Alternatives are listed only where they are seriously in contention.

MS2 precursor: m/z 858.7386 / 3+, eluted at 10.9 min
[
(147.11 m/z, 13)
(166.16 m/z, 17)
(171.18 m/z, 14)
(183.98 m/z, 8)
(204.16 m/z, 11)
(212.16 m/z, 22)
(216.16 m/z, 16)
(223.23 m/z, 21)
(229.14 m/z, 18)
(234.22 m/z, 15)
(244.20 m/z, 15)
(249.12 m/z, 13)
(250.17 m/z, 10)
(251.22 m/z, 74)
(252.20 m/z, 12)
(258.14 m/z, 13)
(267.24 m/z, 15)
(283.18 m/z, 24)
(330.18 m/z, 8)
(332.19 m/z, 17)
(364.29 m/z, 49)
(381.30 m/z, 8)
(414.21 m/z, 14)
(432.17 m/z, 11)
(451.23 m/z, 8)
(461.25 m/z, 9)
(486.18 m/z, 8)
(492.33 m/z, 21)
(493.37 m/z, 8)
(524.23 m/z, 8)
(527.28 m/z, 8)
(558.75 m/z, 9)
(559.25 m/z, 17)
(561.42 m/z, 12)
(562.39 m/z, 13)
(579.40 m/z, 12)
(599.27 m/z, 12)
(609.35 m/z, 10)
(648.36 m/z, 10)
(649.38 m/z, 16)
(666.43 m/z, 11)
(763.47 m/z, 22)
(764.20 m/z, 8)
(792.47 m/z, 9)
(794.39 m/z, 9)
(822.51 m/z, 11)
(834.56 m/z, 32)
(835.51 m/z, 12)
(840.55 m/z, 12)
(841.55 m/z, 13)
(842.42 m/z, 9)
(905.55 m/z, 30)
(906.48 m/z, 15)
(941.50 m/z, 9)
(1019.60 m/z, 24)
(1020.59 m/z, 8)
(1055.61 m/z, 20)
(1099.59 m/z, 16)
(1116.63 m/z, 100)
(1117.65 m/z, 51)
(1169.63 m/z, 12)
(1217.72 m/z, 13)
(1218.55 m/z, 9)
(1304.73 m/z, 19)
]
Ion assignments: 147.11 [y1]; 332.19 [y3]; 461.25 [y4]; 562.39 [y5]; 649.38 [y6]; 763.47 [y7]; 834.56 [y8]; 905.55 [y9]; 1019.60 [y10]; 1116.63 [y11]; 1217.72 [y12]; 609.35 [y12++]; 1304.73 [y13]; 251.22 [b2]; 364.29 [b3]; 492.33 [b4]; 579.40 [b5]; 666.43 [b6]; 840.55 [b8]; 941.50 [b9]; 1055.61 [b10]; 1169.63 [b11]; 1099.59 [y11-NH3]; 561.42 [b5-H2O]; 822.51 [b8-H2O]; 223.23 [a2]; 493.37 [b4 13C]; 1020.59 [y10 13C]; 1117.65 [y11 13C]; 1218.55 [y12 13C]
Peptide: IHLQSSSSTNNTSTPNAANSTENAK
Estimated probability: 99%
Next best: none close
Elemental formula: C102H168N34O44; Calculated monoisotopic mass: 2573.1954 Da; Backbone bonds with an ion: 21 of 24; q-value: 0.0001; Source protein: Uncharacterized protein DDB_G0283697 isoform X1 (LOC725524, A0A7M7L7Z4); Position in protein: 697-721; Protein's organism: Apis mellifera; Residues whose order the peaks leave open: I1-H2, N23-A24

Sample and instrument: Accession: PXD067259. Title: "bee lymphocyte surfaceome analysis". In terms of species, the sample is from Apis mellifera. Sample conditions: material: hemocytes; extract: cell-surface tryptic shaving peptides. The proteins underwent trypsin digestion. MS instrument: Orbitrap Exploris 240 | fragmentation: HCD. The fragment scans are low resolution (about ±0.5 m/z).